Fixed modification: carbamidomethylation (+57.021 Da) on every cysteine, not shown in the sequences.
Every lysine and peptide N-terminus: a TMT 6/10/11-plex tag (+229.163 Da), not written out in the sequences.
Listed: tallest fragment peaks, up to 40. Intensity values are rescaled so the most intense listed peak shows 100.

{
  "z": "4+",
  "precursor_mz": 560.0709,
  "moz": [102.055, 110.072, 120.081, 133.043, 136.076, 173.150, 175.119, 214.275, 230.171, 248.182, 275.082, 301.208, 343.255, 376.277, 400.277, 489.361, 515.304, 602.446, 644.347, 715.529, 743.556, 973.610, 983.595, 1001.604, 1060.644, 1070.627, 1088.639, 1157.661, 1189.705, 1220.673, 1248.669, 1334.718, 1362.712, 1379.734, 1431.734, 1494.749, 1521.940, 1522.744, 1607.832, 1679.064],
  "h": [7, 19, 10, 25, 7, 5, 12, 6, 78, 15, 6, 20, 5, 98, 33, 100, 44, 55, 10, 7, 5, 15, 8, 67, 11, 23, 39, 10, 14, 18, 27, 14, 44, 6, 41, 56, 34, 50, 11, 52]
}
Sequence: AVN[Deamidated]EKSCNCLLLK [99%]
Molecular formula: C88[13C]12H172N21[15N]3O28S2 | Theoretical neutral mass: 2236.2528 Da | Precursor mass error: +0.8 ppm | Intensity explained: 77% | Bond coverage: 12 of 12 | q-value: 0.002 | Source protein: Alpha-enolase (ENO1, P06733) | Stretches of unproven order: none
Ions assigned: imm(E) (102.055) | imm(C(cam)) (133.043) | intact tag (230.171) | int(CN) (275.082) | b1+ (301.208) | y1+ (376.277) | b2+ (400.277) | y2+ (489.361) | b3+ (515.304) | y3+ (602.446) | b4+ (644.347) | y4+ (715.529) | a5+ (973.610) | b5-H2O+ (983.595) | b5+ (1001.604) | a6+ (1060.644) | b6-H2O+ (1070.627) | b6+ (1088.639) | a7+ (1220.673) | b7+ (1248.669) | a8+ (1334.718) | b8+ (1362.712) | a9+ (1494.749) | b9+ (1522.744)

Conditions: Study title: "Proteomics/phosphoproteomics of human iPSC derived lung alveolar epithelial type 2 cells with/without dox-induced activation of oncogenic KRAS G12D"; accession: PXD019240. The sample was sourced from Homo sapiens. Sample conditions: strain: iPSC line with NKX2-1 GFP and SFTPC tdTomato reporters; material: iPSC-derived alveolar epithelial type 2 cells; genotype: doxycycline-inducible KRAS G12D in AAVS1; extract: whole proteome; tmt mix: doxycycline vs vehicle. Digest: trypsin. MS used: Q Exactive HF-X. These are deconvoluted peaks, so an ion of higher charge, the precursor included, can appear at its 1+ m/z.